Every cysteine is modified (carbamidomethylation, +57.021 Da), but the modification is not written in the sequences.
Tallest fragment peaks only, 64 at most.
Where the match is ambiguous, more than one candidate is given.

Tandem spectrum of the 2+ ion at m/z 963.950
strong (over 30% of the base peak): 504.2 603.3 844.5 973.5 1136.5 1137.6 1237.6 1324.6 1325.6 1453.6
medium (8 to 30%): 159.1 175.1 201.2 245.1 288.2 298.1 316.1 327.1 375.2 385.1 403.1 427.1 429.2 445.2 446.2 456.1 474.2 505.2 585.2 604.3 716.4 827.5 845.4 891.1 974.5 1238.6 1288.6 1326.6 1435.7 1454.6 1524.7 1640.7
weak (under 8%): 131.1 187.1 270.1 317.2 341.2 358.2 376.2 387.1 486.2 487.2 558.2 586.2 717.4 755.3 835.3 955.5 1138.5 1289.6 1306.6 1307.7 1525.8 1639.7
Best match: SAEDAESTYEQIVESIR
ID confidence: 0.99
Lower-ranked matches: none close
PTMs: none
Molecular formula: C80H127N21O34
Bond coverage: 13 of 16
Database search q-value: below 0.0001
Source protein: UPF0367 protein Tery_1229 (Tery_1229, Q116J4)
Organism: Trichodesmium erythraeum
Observed mass: 1925.885 Da
Order not shown by the fragments: S1-A2, E3-D4, S15-I16
Peak labels:
ion	m/z
a2	131.1
b2	159.1
y1	175.1
b3-H2O	270.1
y2 or b3	288.2
y3-NH3	358.2
y3	375.2
y3+i	376.2
b4-H2O	385.1
b4	403.1
b5-H2O	456.1
b5	474.2
y4-H2O	486.2
y4	504.2
y4+i	505.2
b6-H2O	585.2
y5	603.3
y5+i	604.3
y6	716.4
y6+i	717.4
y7-NH3	827.5
y7	844.5
y7+i	845.4
y8	973.5
y8+i	974.5
y9	1136.5
y9+i	1137.6
y10	1237.6
y10+i	1238.6
y11	1324.6
y11+i	1325.6
y12-H2O	1435.7
y12	1453.6
y12+i	1454.6
y13	1524.7
y13+i	1525.8

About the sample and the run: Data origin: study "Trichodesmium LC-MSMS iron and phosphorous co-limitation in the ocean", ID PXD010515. Sample organism: Trichodesmium erythraeum IMS101. Sample details: strain: IMS101. The digest was prepared with trypsin. Instrument used: Orbitrap Fusion. The fragment scans are low resolution (about ±0.5 m/z).